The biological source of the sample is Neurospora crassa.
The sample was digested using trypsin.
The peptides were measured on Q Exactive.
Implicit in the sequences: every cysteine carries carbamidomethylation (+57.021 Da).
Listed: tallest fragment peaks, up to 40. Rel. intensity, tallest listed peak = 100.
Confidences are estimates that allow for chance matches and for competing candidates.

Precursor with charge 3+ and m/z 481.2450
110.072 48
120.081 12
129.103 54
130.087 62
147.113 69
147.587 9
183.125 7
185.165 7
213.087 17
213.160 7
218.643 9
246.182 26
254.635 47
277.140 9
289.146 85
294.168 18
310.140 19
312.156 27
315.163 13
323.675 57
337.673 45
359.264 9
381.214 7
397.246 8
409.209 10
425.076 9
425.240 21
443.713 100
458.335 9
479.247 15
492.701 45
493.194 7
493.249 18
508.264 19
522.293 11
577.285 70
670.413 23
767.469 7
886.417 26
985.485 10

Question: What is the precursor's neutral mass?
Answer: First m/z − 1.00728, then × 3: 1440.713 Da.

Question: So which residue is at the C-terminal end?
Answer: Lysine (K)

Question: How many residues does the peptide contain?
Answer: A total of 12 residues.

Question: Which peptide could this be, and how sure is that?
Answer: HRVDS[+79.9663]PPDVLVK - near certain

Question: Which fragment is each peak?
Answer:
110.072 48 immonium H
120.081 12 n/a
129.103 54 y1-H2O
130.087 62 y1-NH3
147.113 69 y1
147.587 9 b2++
183.125 7 n/a
185.165 7 VL-CO internal
213.087 17 PD internal
213.160 7 VL internal
218.643 9 n/a
246.182 26 y2
254.635 47 b4++
277.140 9 b2-NH3
289.146 85 b5-H3PO4++
294.168 18 b2
310.140 19 PPD internal
312.156 27 PDV internal
315.163 13 n/a
323.675 57 n/a
337.673 45 b6-H3PO4++
359.264 9 y3
381.214 7 n/a
397.246 8 n/a
409.209 10 PPDV internal
425.076 9 n/a
425.240 21 PDVL internal
443.713 100 b8-H3PO4++
458.335 9 y4
479.247 15 n/a
492.701 45 b8++
493.194 7 n/a
493.249 18 b9-H3PO4++
508.264 19 b4
522.293 11 PPDVL internal
577.285 70 b5-H3PO4
670.413 23 y6
767.469 7 y7
886.417 26 b8-H3PO4
985.485 10 b9-H3PO4

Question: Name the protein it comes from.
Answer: Uncharacterized protein (NCU02809, Q7SEK5), residues 134 to 145.

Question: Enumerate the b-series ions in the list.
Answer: b2, b4 and b8.

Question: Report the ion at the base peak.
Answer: m/z 443.713 is b8-H3PO4++: the first 8 residues (HRVDSPPD), charge 2+ after loss of phosphoric acid.